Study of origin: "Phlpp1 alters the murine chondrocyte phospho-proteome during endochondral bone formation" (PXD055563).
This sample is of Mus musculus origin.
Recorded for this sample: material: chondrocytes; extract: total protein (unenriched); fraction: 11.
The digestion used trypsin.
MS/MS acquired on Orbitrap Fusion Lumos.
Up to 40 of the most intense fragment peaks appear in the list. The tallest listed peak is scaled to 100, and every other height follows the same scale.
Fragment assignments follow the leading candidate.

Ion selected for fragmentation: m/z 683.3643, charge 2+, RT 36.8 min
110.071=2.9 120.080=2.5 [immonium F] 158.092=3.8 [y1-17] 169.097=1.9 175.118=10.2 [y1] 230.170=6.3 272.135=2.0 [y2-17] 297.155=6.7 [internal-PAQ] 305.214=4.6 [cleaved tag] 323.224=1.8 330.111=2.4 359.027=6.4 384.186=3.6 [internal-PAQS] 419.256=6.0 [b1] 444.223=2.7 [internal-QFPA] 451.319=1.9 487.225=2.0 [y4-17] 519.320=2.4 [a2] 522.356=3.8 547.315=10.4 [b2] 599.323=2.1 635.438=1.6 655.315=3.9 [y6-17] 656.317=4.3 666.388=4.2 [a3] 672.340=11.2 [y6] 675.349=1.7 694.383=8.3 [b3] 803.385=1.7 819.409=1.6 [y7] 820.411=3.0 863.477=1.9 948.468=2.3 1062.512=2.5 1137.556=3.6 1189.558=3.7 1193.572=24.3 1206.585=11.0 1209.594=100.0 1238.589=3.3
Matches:
1. [TMTpro]-NQFPAQSNR: 99%
PTMs: a TMTpro tag on the N-terminus
Elemental formula: C52[13C]7H93N17[15N]2O18
Precursor mass error: +1.4 ppm
Intensity explained: 31%
From protein: Acid sphingomyelinase-like phosphodiesterase 3b (Smpdl3b, P58242)